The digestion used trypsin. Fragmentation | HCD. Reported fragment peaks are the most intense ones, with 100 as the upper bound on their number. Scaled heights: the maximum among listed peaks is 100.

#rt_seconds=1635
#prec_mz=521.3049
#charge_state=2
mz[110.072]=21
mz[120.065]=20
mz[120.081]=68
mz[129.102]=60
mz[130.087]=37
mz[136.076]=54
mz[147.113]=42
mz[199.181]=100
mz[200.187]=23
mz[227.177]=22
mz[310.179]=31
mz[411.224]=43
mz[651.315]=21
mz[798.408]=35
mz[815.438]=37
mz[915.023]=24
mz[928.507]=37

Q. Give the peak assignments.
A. y1 +K = 147.113, y2 +Y = 310.179, y3 +T = 411.224, y6 +QYL = 815.438, y7 +I = 928.507, b2 +II = 227.177, y1-H2O = 129.102, y1-NH3 = 130.087, y6-NH3 = 798.408, a2 = 199.181, imm. Y = 136.076

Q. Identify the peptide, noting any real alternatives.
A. IIQYLTYK
Assignment confidence: 0.99

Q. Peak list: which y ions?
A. y1, y2, y3, y6 and y7.